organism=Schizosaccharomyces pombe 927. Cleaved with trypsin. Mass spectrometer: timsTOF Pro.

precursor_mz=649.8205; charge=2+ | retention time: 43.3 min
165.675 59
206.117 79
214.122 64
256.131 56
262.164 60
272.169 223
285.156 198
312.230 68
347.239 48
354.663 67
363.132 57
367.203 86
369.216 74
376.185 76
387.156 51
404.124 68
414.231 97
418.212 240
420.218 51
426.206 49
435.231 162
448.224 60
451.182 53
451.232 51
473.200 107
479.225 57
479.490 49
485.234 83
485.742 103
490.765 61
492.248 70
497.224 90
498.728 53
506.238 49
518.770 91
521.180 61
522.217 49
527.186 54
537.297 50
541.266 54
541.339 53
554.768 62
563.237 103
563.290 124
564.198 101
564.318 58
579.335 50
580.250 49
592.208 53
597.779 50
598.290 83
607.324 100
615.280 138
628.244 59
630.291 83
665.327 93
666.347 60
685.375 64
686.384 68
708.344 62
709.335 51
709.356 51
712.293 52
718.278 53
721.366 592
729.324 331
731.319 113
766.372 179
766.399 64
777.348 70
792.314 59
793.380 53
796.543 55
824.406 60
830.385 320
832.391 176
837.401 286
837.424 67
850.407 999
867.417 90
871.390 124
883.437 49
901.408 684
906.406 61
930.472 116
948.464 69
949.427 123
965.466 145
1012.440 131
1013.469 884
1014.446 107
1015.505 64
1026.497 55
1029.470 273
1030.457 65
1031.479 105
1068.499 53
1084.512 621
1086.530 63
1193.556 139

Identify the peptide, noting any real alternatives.
#1 GVLQATNM(+15.99)TYGK	0.99

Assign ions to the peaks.
367.20 is y3; 506.24 is y9-H2O++; 615.28 is y5; 665.33 is y6-CH4SO; 712.29 is y6-NH3; 729.32 is y6; 766.37 is y7-CH4SO; 830.39 is y7; 901.41 is y8; 965.47 is y9-CH4SO; 1012.44 is y9-NH3; 1029.47 is y9
Probably mixed in: NVAYEASQYPR (2+, m/z 649.31): 285.16 is b3; 721.37 is y6; 850.41 is y7; 1013.47 is y8; 1084.51 is y9